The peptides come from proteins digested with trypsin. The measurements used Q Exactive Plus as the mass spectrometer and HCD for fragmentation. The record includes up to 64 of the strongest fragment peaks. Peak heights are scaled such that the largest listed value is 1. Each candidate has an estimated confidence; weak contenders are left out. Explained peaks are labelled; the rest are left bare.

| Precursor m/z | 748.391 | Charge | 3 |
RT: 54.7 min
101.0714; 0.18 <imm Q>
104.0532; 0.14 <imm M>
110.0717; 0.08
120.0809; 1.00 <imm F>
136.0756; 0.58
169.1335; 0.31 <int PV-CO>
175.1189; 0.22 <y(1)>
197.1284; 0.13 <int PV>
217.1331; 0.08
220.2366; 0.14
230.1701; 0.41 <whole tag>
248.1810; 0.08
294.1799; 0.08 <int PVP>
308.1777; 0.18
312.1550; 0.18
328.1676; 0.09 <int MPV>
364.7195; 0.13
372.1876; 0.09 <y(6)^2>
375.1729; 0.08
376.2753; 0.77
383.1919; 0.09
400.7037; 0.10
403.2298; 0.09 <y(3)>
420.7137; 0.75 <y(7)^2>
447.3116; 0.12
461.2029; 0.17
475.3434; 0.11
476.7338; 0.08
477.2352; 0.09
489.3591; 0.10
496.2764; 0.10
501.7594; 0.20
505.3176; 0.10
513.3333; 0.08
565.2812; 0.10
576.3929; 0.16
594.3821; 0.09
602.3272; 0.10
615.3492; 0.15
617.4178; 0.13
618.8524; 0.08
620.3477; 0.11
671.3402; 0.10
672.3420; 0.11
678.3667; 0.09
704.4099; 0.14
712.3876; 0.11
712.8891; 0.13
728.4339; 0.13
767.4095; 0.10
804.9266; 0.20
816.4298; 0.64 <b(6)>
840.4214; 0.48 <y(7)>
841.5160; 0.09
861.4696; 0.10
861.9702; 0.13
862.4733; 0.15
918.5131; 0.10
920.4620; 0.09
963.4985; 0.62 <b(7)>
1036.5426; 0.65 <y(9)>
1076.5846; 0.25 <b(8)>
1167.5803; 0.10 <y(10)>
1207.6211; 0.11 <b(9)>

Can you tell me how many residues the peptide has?
18 residues long.

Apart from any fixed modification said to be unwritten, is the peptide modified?
Yes, this peptide carries a TMT 6/10/11-plex tag on the N-terminus.

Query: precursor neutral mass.
2242.151 Da, which is the difference m/z − 1.00728 multiplied by 3.

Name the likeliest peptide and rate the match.
* (tmt)-LSGDVDFIMPVPPQDLDR, 0.99

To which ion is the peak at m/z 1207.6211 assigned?
Ion: b(9). m/z: 1207.6211. Corresponds to the first 9 residues (LSGDVDFIM), charge 1+.

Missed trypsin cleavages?
No missed sites.

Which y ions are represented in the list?
y1, y3, y6, y7, y9 and y10.